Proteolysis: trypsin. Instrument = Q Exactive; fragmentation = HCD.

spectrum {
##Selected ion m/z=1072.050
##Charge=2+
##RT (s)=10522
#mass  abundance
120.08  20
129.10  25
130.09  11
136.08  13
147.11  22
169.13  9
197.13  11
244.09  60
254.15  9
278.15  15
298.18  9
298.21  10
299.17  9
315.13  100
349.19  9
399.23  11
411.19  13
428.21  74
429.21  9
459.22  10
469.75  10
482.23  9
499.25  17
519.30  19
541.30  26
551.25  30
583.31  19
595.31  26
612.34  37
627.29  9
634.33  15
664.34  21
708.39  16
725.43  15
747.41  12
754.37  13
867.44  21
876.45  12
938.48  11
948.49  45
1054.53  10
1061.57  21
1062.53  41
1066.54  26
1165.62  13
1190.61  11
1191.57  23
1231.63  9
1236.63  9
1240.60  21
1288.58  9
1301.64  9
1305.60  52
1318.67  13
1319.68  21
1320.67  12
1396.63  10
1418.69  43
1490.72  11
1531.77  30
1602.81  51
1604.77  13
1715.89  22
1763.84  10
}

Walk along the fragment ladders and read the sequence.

Given a precursor m/z of 1072.050 and a charge of 2+, the neutral mass equals 2142.085 Da.

Here is the y series, read from the C-terminus and starting from water plus a proton (19.018):
y1 147.11: +128.09 = K
y2 278.15: +131.04 = M
y4 519.30: +241.15 = a gap consistent with L/I + Q
y5 634.33: +115.03 = D
y6 747.41: +113.08 = L/I
y7 876.45: +129.04 = E
y? 1062.53: +186.08 = a gap consistent with W, or A + D, or E + G
y? 1191.57: +129.04 = E
y? 1305.60: +114.03 = N
y? 1418.69: +113.09 = L/I
y? 1531.77: +113.08 = L/I
y? 1602.81: +71.04 = A
y? 1715.89: +113.08 = L/I
Difference between MH+ and the last y ion: 427.20 = a gap (residues unknown)

b series, read from the N-terminus, starting from a proton (1.007):
b2 244.09: +243.08 = a gap consistent with D + Q, or E + N, or G + W
b3 315.13: +71.04 = A
b4 428.21: +113.08 = L/I
b5 541.30: +113.09 = L/I
b6 612.34: +71.04 = A
b7 725.43: +113.09 = L/I

The steps fix [243.08]ALLALLNE[186.08]ELD[241.15]MK, where a mass stands for residues that they leave open. Each L may be isoleucine.

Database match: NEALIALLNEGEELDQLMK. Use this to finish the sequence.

The gap of 243.08 is NE, calculated 243.086.
The gap of 186.08 is GE, calculated 186.064.
The gap of 241.15 is QL, calculated 241.143.
Its calculated mass is 2142.088 Da, and the precursor gives 2142.085.

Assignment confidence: 99%
Peak identities: 129.10 -> y1-H2O, 130.09 -> y1-NH3, 147.11 -> y1, 244.09 -> b2, 278.15 -> y2, 298.21 -> internal ALI, 315.13 -> b3, 411.19 -> b4-NH3, 428.21 -> b4, 519.30 -> y4, 541.30 -> b5, 595.31 -> b6-NH3, 612.34 -> b6, 634.33 -> y5, 708.39 -> b7-NH3, 725.43 -> b7, 747.41 -> y6, 876.45 -> y7, 1062.53 -> y9, 1191.57 -> y10, 1288.58 -> y11-NH3, 1305.60 -> y11, 1418.69 -> y12, 1531.77 -> y13, 1602.81 -> y14, 1715.89 -> y15